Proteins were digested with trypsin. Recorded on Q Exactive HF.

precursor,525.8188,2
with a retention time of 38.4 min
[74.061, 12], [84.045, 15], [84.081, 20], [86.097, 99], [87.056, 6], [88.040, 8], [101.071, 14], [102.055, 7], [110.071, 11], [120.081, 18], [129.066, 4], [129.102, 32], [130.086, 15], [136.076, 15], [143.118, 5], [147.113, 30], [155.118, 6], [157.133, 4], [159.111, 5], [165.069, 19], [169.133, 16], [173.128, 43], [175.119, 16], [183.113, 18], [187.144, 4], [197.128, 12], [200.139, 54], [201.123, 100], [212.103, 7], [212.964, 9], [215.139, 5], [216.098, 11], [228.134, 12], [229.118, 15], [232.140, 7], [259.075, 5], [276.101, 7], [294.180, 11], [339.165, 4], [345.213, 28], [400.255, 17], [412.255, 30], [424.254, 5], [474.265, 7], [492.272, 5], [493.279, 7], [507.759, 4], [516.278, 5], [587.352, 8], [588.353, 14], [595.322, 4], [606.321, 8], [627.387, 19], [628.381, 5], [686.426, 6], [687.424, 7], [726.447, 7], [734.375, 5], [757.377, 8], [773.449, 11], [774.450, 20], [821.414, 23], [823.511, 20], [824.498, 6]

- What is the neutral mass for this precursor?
  1049.623 Da, calculated as (m/z − 1.00728) × 2.

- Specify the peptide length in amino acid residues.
  It contains 10 residues.

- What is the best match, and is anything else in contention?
  NLPVVQPGVK 99%

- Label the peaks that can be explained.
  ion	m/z
immonium L/I	86.097
a2	200.139
y1-H2O	129.102
y8^2+	412.255
y1	147.113
y8	823.511
immonium K-NH3	84.081
y6	627.387
y4	400.255
immonium Q-NH3	84.045
y1-NH3	130.086
immonium Q	101.071
b2	228.134
y7	726.447
a1	87.056
b4	424.254